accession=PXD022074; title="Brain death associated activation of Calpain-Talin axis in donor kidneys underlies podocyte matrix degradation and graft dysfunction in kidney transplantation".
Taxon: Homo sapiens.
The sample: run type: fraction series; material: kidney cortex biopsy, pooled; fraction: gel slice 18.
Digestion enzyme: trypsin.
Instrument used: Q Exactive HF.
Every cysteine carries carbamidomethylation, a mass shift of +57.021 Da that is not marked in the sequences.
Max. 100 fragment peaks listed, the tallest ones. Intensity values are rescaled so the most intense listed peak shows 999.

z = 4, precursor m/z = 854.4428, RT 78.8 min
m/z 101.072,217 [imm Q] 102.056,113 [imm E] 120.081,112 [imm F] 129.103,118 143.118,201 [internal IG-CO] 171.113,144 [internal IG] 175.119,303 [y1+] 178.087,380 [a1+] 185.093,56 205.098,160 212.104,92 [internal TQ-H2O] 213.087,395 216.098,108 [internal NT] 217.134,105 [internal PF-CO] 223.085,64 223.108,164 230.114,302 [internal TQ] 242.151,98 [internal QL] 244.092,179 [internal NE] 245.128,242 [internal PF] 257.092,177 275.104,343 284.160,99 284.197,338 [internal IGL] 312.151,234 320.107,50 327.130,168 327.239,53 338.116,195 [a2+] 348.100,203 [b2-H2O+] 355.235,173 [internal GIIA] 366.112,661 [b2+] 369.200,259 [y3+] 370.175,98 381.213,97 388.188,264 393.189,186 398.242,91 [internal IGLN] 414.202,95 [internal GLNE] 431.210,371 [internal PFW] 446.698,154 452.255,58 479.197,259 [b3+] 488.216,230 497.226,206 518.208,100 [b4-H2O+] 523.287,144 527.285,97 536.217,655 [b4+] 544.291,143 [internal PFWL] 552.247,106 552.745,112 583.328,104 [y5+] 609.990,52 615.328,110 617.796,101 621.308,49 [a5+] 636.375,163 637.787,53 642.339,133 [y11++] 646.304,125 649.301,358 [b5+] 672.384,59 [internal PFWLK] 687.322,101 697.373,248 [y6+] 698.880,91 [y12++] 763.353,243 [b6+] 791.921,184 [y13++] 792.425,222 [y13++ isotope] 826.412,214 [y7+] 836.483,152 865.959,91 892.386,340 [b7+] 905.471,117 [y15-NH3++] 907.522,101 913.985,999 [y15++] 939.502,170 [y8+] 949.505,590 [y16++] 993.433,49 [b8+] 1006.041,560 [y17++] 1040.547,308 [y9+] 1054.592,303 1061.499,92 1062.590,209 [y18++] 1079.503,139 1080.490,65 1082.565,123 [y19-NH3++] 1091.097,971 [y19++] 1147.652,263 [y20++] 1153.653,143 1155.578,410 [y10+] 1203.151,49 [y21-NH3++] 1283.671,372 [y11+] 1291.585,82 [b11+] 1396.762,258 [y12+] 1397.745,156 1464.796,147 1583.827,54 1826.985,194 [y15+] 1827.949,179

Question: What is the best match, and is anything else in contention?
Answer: {"[Acetyl]-YCIGLNETQLGIIAPFWLKDTLENTIGHR": "probable, 85%"}

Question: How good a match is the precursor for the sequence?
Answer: Calculated m/z 854.4433 implies an error of -0.6 ppm.